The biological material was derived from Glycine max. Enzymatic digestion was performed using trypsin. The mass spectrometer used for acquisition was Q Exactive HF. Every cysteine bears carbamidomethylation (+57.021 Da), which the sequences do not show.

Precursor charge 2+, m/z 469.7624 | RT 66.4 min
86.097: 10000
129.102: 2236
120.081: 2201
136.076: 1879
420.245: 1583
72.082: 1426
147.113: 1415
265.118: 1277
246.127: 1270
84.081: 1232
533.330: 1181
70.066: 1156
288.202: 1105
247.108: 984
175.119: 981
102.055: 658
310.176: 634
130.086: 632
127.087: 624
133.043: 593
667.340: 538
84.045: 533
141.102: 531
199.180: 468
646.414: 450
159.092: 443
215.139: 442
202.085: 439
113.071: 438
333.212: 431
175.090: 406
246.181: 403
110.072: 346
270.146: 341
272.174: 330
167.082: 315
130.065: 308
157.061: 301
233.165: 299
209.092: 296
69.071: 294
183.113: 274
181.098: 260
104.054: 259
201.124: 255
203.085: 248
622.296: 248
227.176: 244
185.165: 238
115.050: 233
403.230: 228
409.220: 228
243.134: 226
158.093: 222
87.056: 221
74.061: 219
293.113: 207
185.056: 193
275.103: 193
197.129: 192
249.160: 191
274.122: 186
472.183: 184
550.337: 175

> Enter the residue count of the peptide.
8 amino acid residues.

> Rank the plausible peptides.
EYIISSVK
Assignment confidence: secure

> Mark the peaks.
y1 at 147.113, y2 at 246.181, y3 at 333.212, y4 at 420.245, y5 at 533.330, y6 at 646.414, b2 at 293.113, y1-H2O at 129.102, y1-NH3 at 130.086, b2-H2O at 275.103, a1 at 102.055, a2 at 265.118, internal IS-H2O at 183.113, internal II-CO at 199.180, internal IS at 201.124, internal II at 227.176, imm. V at 72.082, imm. E-H2O at 84.045, imm. K-NH3 at 84.081, imm. L/I at 86.097, imm. Y at 136.076

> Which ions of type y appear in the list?
y1, y2, y3, y4, y5 and y6.